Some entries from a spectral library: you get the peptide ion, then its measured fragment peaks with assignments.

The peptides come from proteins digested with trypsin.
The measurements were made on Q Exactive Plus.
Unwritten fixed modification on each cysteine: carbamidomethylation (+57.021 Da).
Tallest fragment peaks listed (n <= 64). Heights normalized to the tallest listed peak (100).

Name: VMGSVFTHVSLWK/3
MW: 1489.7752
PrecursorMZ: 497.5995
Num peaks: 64
104.053 16 Imm-M
110.072 10 Imm-H
110.097 9
120.081 57 Imm-F
129.066 2
129.102 20 y1-H2O
130.086 20 y1-NH3
136.076 6
147.113 25 y1
155.118 100
158.101 3
159.092 25 Imm-W
159.113 5
169.133 5
175.119 3
177.103 13
183.112 3
203.121 80 a2
205.097 9
221.129 5 int(FT-CO)
226.119 22 int(GSV-H2O)
231.117 12 b2
240.097 3
244.129 6 int(GSV)
249.123 5 int(FT)
258.090 7 int(MGS-H2O)
272.171 6
276.101 9 int(MGS)
316.166 3 y2-NH3
333.191 20 y2
371.240 3
386.182 2 int(FTH)
386.228 2
412.241 7
435.745 5 y7++
485.250 3 int(VFTH)
509.280 12 y8++
533.307 16 y4
541.344 15
549.805 2 y9-H2O++
558.812 7 y9++
602.324 2 y10++
621.834 8 y11-H2O++
627.348 6
629.298 2
630.838 20 y11++
632.376 15 y5
642.396 14
667.357 2
685.367 3
687.353 3 y12-H2O++
696.359 8 y12++
696.861 9 y12++ isotope
728.373 6
769.435 18 y6
789.455 10
815.402 5
870.481 26 y7
910.472 7
928.481 6
1017.549 26 y8
1114.553 3
1116.600 3
1117.621 2
P(correct): 0.99

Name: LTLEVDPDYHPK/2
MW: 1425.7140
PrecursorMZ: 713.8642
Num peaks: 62
101.071 2
102.055 2 Imm-E
110.072 9 Imm-H
120.081 4
129.102 7 y1-H2O
136.075 8 Imm-Y
142.123 7
147.113 10 y1
152.107 2
159.092 2
169.133 3
171.113 3
175.119 8
185.129 2
187.144 33 a2
197.128 25 b2-H2O
201.124 3
215.139 52 b2
226.155 2 y2-H2O
232.912 2
235.117 8 int(HP)
243.133 37 int(LE)
244.140 3
244.165 25 y2
298.140 2
310.211 29 b3-H2O
326.136 2 int(EVD-H2O)
326.172 7 int(TLE-H2O)
342.202 4 int(LEV)
344.146 2 int(EVD)
344.180 15 int(TLE)
378.686 4 y6++
381.224 15 y3
407.222 2
429.270 7 a4
436.203 3 y7++
439.255 3 b4-H2O
443.249 8 int(TLEV)
457.262 10 b4
485.213 3
513.209 16 int(PDYH)
523.263 9
524.259 3
541.748 2
544.290 17 y4
628.231 12
657.818 2
659.317 3 y5
686.324 8
699.296 3
727.305 7
756.365 100 y6
856.337 4
871.393 35 y7
941.439 3
952.443 3 y8-H2O
970.459 45 y8
1081.507 4
1082.491 3
1099.502 30 y9
1212.586 18 y10
1312.492 8
P(correct): 0.99